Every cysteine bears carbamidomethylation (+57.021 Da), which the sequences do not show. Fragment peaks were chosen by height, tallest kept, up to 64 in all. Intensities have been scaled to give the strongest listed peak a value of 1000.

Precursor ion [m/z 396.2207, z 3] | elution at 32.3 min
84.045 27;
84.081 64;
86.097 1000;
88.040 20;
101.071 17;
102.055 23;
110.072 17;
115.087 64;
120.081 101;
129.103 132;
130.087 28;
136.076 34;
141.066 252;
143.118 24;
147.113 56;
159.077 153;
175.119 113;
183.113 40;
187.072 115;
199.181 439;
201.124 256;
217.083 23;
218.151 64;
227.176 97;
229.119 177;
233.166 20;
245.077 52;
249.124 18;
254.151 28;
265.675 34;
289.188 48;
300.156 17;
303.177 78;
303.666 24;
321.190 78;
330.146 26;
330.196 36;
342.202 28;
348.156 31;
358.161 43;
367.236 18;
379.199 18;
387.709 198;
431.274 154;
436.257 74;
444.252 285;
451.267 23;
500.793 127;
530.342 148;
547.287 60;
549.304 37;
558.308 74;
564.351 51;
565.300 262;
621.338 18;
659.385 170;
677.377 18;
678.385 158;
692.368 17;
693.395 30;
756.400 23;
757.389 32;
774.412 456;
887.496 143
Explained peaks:
84.045,imm. E-H2O
84.081,imm. K-NH3
86.097,imm. L/I
88.040,imm. D
101.071,imm. Q
102.055,imm. E
159.077,a_2+
175.119,y_1+
187.072,b_2+
199.181,int LL-CO
201.124,int DL-CO
217.083,int DE-CO
227.176,int LL
229.119,int DL
245.077,int DE
265.675,y_4++
300.156,b_3+
303.177,y_2+
321.190,y_5-H2O++
330.196,y_5++
342.202,int DLL
358.161,int LDE
379.199,y_6-NH3++
387.709,y_6++
431.274,y_3+
444.252,y_7++
500.793,y_8++
530.342,y_4+
549.304,y_9-H2O++
558.308,y_9++
659.385,y_5+
756.400,y_6-H2O+
757.389,y_6-NH3+
774.412,y_6+
887.496,y_7+
Proposed peptides:
#1 ADLLDEVKQR | 99%
Error: +4.1 ppm
Matched intensity: 73%
Observed mass: 1185.640 Da
Cleavage: one end was not made by the enzyme

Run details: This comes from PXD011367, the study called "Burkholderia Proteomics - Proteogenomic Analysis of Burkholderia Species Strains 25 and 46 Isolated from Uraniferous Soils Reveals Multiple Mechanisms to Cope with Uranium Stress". Sample: Burkholderia sp. H5.7(2011). Recorded for this sample: strain: SRS-46; genome: SAMN08567954; material: cells; treatment: uranyl nitrate; dose: 1000 µM uranium; time: 1 day; medium: 4 M medium with 0.04% yeast extract. Digest: trypsin. MS instrument: Q Exactive.